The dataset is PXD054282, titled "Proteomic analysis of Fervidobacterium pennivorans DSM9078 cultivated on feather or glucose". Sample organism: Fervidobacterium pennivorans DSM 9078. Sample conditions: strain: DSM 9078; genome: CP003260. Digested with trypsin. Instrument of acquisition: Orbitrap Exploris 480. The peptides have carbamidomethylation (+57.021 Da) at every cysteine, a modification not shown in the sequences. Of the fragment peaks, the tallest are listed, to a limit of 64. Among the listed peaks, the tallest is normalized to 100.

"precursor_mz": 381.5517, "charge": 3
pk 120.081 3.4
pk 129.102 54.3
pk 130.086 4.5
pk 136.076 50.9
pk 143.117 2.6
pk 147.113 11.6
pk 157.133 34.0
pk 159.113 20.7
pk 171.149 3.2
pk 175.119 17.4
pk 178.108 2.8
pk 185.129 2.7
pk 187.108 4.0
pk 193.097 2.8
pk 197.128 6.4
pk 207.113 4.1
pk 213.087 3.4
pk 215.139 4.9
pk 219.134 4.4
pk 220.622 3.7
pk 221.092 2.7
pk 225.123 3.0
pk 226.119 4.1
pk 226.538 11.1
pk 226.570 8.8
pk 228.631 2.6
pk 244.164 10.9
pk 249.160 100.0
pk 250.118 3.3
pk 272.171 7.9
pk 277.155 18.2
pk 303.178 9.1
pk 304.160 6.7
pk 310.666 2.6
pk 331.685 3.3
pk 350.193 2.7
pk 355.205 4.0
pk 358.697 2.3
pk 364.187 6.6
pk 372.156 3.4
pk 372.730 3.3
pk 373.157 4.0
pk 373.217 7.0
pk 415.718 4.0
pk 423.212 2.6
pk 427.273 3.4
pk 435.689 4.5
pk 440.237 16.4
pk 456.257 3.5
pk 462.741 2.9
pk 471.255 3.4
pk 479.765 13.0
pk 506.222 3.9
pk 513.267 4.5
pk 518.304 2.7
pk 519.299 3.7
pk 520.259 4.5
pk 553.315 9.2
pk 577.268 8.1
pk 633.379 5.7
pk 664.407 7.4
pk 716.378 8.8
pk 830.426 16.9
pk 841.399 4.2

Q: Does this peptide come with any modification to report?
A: No, none.

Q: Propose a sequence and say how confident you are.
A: AIKNYLHQR
Conf.: 99%

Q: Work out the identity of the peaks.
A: 136.076 is immonium Y, 157.133 is a2, 175.119 is y1, 185.129 is b2, 220.622 is y3^2, 303.178 is y2, 358.697 is y5^2, 415.718 is y6^2, 423.212 is y3-NH3, 440.237 is y3, 471.255 is y7-NH3^2, 479.765 is y7^2, 553.315 is y4, 716.378 is y5, 830.426 is y6

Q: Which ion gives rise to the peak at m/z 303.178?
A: m/z 303.178 corresponds to y2, i.e. the last 2 residues (QR), charge 1+.

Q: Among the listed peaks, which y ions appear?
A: y1, y2, y3, y4, y5, y6 and y7.

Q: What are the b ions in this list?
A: b2.